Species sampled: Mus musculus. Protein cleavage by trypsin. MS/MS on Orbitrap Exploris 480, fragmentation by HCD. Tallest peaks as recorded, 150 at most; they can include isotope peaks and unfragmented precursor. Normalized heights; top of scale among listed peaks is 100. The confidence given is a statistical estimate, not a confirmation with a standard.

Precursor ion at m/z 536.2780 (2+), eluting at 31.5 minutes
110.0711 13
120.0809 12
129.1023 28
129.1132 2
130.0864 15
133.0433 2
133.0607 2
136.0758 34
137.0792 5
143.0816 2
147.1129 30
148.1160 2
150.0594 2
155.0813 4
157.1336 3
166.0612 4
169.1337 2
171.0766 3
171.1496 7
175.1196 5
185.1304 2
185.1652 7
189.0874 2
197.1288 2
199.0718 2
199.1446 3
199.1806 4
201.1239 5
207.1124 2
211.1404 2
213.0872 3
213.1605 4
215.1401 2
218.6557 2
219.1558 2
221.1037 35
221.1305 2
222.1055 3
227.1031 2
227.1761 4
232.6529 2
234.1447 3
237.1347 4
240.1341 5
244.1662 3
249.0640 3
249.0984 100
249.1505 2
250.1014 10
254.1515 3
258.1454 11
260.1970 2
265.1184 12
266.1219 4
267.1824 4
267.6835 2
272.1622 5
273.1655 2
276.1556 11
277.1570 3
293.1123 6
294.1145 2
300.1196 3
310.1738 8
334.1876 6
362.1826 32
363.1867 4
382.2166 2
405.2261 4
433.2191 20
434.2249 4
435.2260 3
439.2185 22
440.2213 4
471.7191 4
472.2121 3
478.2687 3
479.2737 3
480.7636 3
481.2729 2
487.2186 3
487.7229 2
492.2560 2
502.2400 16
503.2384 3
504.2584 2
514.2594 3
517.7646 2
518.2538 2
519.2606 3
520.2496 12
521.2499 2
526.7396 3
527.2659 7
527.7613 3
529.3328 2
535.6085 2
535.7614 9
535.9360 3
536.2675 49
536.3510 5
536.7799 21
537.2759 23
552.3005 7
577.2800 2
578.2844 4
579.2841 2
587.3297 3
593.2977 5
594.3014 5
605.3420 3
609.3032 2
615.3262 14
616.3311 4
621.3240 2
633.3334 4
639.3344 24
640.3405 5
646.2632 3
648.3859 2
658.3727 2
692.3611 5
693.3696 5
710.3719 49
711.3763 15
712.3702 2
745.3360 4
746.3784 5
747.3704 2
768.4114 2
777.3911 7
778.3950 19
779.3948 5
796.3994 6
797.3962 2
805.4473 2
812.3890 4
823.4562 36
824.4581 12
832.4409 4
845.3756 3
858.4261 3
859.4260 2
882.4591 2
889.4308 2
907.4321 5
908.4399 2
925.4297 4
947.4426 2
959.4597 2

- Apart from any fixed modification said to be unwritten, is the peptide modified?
  Yes, cyclisation to pyroglutamate on the N-terminus.

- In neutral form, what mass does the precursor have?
  (m/z − 1.00728) × 2 = 1070.541 Da.

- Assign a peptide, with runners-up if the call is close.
  [Gln->pyro-Glu]-QHLASIYEK [confident]

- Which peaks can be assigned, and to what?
  y1+ 147.1129 | y2+ 276.1556 | y3+ 439.2185 | y4+ 552.3005 | y5+ 639.3344 | y6+ 710.3719 | y7+ 823.4562 | y8++ 480.7636 | b2+ 249.0984 | b3+ 362.1826 | b4+ 433.2191 | b5+ 520.2496 | b6+ 633.3334 | b7+ 796.3994 | y1-H2O+ 129.1023 | y1-NH3+ 130.0864 | y2-H2O+ 258.1454 | y5-H2O+ 621.3240 | y6-H2O+ 692.3611 | y7-H2O+ 805.4473 | b5-H2O+ 502.2400 | b6-H2O+ 615.3262 | b7-H2O+ 778.3950 | b8-H2O+ 907.4321 | a2+ 221.1037 | a3+ 334.1876 | a4+ 405.2261 | a5+ 492.2560 | a6+ 605.3420 | int. LA-CO 157.1336 | int. LA 185.1304 | int. SI 201.1239 | int. LAS-H2O 254.1515 | int. YE-CO 265.1184 | int. LAS 272.1622 | int. IY 277.1570 | int. YE 293.1123 | int. ASIY 435.2260 | immonium H 110.0711 | immonium Y 136.0758 | immonium Y isotope 137.0792 | y1+ isotope 148.1160 | a2+ isotope 222.1055 | b2+ isotope 250.1014 | int. YE-CO isotope 266.1219 | int. LAS isotope 273.1655 | int. YE isotope 294.1145 | b3+ isotope 363.1867 | b4+ isotope 434.2249 | y3+ isotope 440.2213 | b5-H2O+ isotope 503.2384 | b5+ isotope 521.2499 | b6-H2O+ isotope 616.3311 | y5+ isotope 640.3405 | y6-H2O+ isotope 693.3696 | y6+ isotope 711.3763 | b7-H2O+ isotope 779.3948 | b7+ isotope 797.3962 | y7+ isotope 824.4581 | b8-H2O+ isotope 908.4399

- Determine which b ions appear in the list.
  b2, b3, b4, b5, b6 and b7.

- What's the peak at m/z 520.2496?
  mz=520.2496; ion=b5+; description=the first 5 residues (QHLAS), charge 1+

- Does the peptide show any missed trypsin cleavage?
  Missed sites: 0.

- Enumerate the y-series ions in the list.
  y1, y2, y3, y4, y5, y6, y7 and y8.